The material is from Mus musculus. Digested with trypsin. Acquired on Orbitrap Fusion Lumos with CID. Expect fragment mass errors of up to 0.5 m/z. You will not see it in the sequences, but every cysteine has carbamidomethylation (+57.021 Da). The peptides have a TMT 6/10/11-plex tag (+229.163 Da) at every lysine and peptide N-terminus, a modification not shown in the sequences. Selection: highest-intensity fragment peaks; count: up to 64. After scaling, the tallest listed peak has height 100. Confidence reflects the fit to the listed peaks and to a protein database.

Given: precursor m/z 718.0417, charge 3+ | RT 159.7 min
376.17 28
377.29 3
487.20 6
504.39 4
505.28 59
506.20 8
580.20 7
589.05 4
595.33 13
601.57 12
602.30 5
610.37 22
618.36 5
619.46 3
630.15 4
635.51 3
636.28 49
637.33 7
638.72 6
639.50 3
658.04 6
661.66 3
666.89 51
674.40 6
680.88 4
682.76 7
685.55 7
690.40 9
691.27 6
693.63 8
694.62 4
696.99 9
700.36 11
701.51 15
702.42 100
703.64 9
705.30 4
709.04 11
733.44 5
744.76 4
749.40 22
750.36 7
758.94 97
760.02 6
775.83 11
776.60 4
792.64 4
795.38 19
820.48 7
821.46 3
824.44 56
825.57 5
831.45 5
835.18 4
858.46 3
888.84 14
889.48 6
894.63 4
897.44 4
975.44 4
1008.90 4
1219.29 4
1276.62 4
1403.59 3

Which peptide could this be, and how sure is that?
{"NNQFNQDELALMEK": "very high"}

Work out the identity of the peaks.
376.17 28 y1
377.29 3 y1 isotope
487.20 6 y2-H2O
504.39 4 unassigned
505.28 59 y2
506.20 8 y2 isotope
580.20 7 unassigned
589.05 4 unassigned
595.33 13 unassigned
601.57 12 unassigned
602.30 5 unassigned
610.37 22 b8²⁺
618.36 5 y3-H2O
619.46 3 unassigned
630.15 4 unassigned
635.51 3 unassigned
636.28 49 y3
637.33 7 y3 isotope
638.72 6 unassigned
639.50 3 unassigned
658.04 6 unassigned
661.66 3 unassigned
666.89 51 b9²⁺
674.40 6 unassigned
680.88 4 unassigned
682.76 7 unassigned
685.55 7 unassigned
690.40 9 unassigned
691.27 6 unassigned
693.63 8 unassigned
694.62 4 unassigned
696.99 9 unassigned
700.36 11 unassigned
701.51 15 y10-H2O²⁺
702.42 100 b10²⁺
703.64 9 unassigned
705.30 4 unassigned
709.04 11 unassigned
733.44 5 b4
744.76 4 unassigned
749.40 22 y4
750.36 7 y4 isotope
758.94 97 b11²⁺
760.02 6 unassigned
775.83 11 unassigned
776.60 4 unassigned
792.64 4 unassigned
795.38 19 unassigned
820.48 7 y5
821.46 3 y5 isotope
824.44 56 b12²⁺
825.57 5 unassigned
831.45 5 unassigned
835.18 4 unassigned
858.46 3 unassigned
888.84 14 b13²⁺
889.48 6 unassigned
894.63 4 unassigned
897.44 4 unassigned
975.44 4 b6
1008.90 4 unassigned
1219.29 4 unassigned
1276.62 4 unassigned
1403.59 3 b10

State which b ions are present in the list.
b4, b6, b8, b9, b10, b11, b12 and b13.